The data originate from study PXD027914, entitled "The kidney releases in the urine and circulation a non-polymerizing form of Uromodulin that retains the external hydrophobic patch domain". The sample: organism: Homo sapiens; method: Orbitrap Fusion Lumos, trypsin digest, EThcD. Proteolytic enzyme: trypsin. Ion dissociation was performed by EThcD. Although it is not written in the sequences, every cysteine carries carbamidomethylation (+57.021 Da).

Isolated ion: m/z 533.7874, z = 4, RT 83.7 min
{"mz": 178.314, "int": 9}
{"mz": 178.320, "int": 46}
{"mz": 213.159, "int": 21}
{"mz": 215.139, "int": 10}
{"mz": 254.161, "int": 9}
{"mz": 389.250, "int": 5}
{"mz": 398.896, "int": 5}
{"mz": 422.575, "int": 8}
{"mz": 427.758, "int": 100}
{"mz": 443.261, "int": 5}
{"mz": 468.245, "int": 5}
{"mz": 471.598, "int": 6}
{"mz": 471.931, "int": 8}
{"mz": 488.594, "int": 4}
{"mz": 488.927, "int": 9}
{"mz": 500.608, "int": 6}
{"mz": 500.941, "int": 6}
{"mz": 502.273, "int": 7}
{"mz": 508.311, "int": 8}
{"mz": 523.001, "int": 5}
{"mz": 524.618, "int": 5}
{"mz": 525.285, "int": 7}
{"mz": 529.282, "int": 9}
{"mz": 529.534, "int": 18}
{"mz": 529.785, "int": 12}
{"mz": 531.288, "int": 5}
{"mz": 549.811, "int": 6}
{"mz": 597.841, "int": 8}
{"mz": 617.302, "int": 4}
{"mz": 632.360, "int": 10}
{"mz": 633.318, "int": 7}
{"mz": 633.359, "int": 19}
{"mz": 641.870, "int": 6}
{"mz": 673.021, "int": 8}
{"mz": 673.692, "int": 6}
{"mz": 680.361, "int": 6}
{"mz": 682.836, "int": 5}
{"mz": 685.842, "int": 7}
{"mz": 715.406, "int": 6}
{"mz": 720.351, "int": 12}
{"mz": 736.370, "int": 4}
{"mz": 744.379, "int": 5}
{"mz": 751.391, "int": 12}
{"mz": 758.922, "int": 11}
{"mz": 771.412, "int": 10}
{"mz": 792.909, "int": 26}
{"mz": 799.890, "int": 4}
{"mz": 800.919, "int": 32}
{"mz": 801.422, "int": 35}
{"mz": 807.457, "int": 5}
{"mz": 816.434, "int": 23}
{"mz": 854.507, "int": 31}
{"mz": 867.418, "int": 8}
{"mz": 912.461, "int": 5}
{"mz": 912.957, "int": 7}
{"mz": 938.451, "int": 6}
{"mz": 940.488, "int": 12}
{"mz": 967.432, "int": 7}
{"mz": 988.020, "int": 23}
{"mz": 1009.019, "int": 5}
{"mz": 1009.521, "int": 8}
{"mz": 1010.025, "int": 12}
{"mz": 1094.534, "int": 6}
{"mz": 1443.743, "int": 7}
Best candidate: VHHLQQPQLLAFSDELTR (0.99)
Formula: C95H150N28O28
Mass error: +1.4 ppm
Explained intensity: 41%
Neutral mass: 2131.120 Da
Ions assigned: {"254.161": "c2", "389.250": "y3", "398.896": "b10^3", "422.575": "b11^3", "471.598": "b12^3", "471.931": "b12^3+i", "500.608": "b13^3", "500.941": "b13^3+i", "502.273": "z4", "529.282": "precursor-18^4", "529.534": "precursor-17^4", "529.785": "precursor-17^4+i", "549.811": "c9^2", "597.841": "b10^2", "617.302": "z5", "632.360": "c5", "633.318": "y5", "633.359": "b11^2", "641.870": "c11^2", "673.021": "z17^3", "715.406": "c12^2", "720.351": "y6", "751.391": "z13^2", "758.922": "c13^2", "816.434": "c14^2", "867.418": "y7", "938.451": "y8", "940.488": "z16^2", "988.020": "c17^2", "1009.019": "z17^2", "1009.521": "z17^2+i", "1010.025": "z17^2+2i"}